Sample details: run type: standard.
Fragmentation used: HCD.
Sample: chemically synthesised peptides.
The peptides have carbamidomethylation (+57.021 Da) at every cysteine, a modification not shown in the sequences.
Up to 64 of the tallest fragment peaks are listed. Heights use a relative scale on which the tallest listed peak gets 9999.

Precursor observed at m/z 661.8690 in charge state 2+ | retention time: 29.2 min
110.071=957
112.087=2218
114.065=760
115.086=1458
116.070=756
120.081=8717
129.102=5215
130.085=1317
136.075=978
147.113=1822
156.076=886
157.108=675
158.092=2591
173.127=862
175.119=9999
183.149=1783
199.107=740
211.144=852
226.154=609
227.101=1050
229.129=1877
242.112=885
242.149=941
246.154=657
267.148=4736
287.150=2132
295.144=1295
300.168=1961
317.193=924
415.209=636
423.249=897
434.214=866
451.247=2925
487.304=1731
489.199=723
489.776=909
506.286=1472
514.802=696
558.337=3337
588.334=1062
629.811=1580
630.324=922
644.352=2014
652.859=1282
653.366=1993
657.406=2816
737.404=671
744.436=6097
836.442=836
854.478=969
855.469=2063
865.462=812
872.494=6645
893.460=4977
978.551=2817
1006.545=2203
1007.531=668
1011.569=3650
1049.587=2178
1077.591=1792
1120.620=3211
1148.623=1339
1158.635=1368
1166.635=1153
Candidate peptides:
1. FFRQSVAGLAAR (confidence 99%)
Calculated monoisotopic mass: 1321.7255 Da; Precursor error: -1.6 ppm; Explained intensity: 75%; Bond coverage: 11 of 11; Order not fixed by the main ion series: none
Fragment ions: {"immonium R-NH3": 112.087, "immonium F": 120.081, "y1-H2O": 157.108, "y1-NH3": 158.092, "y1": 175.119, "y2-NH3": 229.129, "int(AGL)": 242.149, "y2": 246.154, "a2": 267.148, "b2": 295.144, "y3-NH3": 300.168, "y3": 317.193, "a3": 423.249, "b3-NH3": 434.214, "b3": 451.247, "y5": 487.304, "y10-NH3++": 506.286, "y10++": 514.802, "y6": 558.337, "y11++": 588.334, "parent-H2O++": 652.859, "parent-H2O++ isotope": 653.366, "y7": 657.406, "y8": 744.436, "b7": 836.442, "y9-H2O": 854.478, "y9-NH3": 855.469, "a8": 865.462, "y9": 872.494, "b8": 893.460, "a9": 978.551, "b9": 1006.545, "y10-NH3": 1011.569, "a10": 1049.587, "b10": 1077.591, "a11": 1120.620, "b11": 1148.623, "y11-NH3": 1158.635}